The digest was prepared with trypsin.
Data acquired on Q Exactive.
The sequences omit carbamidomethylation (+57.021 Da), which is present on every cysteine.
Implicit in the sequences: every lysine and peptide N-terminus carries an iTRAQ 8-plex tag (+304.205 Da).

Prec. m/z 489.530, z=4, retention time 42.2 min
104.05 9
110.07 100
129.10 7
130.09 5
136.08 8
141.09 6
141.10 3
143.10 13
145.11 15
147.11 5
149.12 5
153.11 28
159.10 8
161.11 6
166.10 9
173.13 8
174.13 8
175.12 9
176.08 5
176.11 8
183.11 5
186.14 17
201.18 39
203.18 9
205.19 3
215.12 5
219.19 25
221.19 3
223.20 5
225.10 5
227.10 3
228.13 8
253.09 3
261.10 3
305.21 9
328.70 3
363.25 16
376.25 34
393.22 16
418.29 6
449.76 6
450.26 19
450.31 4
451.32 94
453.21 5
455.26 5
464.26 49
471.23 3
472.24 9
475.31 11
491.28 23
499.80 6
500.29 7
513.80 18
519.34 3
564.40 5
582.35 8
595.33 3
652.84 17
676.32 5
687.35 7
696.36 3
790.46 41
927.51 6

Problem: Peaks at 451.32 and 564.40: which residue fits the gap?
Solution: Observed 113.08, residue mass 113.08, matched to leucine or isoleucine (L/I).

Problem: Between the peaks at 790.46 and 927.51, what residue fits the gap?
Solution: The gap equals 137.05 and corresponds to histidine (H), which has a residue mass of 137.06.

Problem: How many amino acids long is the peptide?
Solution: Residues: 12.

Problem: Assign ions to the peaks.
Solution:
451.32 y1
564.40 y2
376.25 b1
475.31 b2
790.46 b5
927.51 b6
464.26 b6++
513.80 b7++
595.33 b8++
652.84 b9++
696.36 b10++
455.26 b6-H2O++
687.35 b10-H2O++
225.10 internal-DH-CO
253.09 internal-DH
453.21 internal-SLDH
110.07 imm(H)
136.08 imm(Y)

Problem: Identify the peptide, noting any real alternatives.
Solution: AVSLDHVYDSLK (high)

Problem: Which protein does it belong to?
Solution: Alpha-2-macroglobulin (Q6TAS2), residues 432 to 443 (not unique: other genes encoding it, 1).

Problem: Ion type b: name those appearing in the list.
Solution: b1, b2, b5, b6, b7, b8, b9 and b10.